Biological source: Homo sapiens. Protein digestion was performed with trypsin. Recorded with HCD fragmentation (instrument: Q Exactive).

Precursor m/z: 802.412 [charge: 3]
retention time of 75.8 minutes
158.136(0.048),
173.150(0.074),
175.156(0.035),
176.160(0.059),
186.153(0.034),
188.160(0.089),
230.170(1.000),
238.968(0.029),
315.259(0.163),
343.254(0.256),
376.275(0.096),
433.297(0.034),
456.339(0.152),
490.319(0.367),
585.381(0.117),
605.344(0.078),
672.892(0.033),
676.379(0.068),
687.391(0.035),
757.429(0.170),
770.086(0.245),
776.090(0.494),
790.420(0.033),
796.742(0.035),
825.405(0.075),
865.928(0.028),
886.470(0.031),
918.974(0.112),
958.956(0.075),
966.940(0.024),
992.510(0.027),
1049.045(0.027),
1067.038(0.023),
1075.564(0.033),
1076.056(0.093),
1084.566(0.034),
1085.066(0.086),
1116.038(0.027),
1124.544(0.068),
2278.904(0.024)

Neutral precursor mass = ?
2404.214 Da; that is (m/z − 1.00728) times 3.

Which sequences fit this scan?
#1 [TMT6plex]-LLEGDEK[TMT6plex]EY[Phospho]NADGGK[TMT6plex], 0.99

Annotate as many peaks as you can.
y1 at 376.275, y2 at 433.297, y3 at 490.319, y4 at 605.344, y5 at 676.379, y6 at 790.420, b1 at 343.254, b2 at 456.339, b3 at 585.381, b5 at 757.429, b6 at 886.470, y13-NH3²⁺ at 966.940, a1 at 315.259, precursor-NH3³⁺ at 796.742, tag ion at 230.170

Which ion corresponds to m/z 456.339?
The annotation at m/z 456.339 is b2, which stands for the first 2 residues (LL), charge 1+.

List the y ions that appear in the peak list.
y1, y2, y3, y4, y5 and y6.